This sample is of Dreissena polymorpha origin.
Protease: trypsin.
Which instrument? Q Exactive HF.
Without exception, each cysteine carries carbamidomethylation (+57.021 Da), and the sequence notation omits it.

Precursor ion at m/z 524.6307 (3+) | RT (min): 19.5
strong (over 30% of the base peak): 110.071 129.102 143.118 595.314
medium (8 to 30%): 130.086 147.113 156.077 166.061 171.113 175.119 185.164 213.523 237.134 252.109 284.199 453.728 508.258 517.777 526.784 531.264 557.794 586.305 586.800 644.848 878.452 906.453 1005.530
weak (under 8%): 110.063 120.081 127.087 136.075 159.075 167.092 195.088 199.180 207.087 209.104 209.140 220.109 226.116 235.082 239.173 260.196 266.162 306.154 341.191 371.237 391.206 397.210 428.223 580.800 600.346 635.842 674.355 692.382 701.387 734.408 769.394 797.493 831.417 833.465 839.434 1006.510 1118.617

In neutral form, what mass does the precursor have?
Neutral mass = 3 × (m/z − 1.00728) = 1570.870 Da.

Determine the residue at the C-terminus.
Lysine, i.e. K.

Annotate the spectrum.
147.113 -> y(1); 341.191 -> y(3); 428.223 -> y(4); 839.434 -> y(9); 526.784 -> y(11)²⁺; 595.314 -> y(12)²⁺; 701.387 -> y(14)²⁺; 171.113 -> b(2); 284.199 -> b(3); 644.848 -> b(14)²⁺; 129.102 -> y(1)-H2O; 130.086 -> y(1)-NH3; 266.162 -> y(2)-H2O; 517.777 -> y(11)-H2O²⁺; 586.305 -> y(12)-H2O²⁺; 586.800 -> y(12)-NH3²⁺; 635.842 -> y(13)-H2O²⁺; 692.382 -> y(14)-H2O²⁺; 143.118 -> a(2); 167.092 -> internal-HG-CO; 195.088 -> internal-HG; 209.140 -> internal-VH-CO; 237.134 -> internal-VH; 110.071 -> immonium H

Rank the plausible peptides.
GLIVHGRPSGGISGHK (prob. 0.99)